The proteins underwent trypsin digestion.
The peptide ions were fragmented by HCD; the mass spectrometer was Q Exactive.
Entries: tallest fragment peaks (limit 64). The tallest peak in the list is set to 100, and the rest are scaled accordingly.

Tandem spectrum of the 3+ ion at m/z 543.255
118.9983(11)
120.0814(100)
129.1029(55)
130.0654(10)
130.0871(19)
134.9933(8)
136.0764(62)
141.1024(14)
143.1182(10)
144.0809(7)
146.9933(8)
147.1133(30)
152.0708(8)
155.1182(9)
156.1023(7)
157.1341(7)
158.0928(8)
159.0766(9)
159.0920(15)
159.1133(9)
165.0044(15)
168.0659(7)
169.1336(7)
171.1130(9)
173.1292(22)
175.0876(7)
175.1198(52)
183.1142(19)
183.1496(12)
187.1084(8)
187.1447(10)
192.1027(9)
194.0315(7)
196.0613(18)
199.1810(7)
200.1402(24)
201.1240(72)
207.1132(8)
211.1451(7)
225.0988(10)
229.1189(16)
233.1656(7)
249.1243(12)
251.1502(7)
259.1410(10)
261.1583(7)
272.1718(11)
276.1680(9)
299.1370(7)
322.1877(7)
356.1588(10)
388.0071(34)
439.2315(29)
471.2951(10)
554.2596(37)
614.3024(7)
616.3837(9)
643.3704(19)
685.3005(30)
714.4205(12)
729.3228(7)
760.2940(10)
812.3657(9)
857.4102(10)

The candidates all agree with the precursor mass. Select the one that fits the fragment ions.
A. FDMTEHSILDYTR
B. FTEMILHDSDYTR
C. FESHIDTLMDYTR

Candidate C. Ion types: b and y; matched: 4 for A, 5 for B and 7 for C.

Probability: 99%
Interpreted peaks:
- immonium F, 120.08
- immonium Y, 136.08
- y1-NH3, 158.09
- y1, 175.12
- a2, 249.12
- y2-NH3, 259.14
- y2, 276.17
- b6-H2O²⁺, 356.16
- y3, 439.23
- y4, 554.26
- b5, 614.30
- y5, 685.30
- b6, 729.32
- b7-H2O, 812.37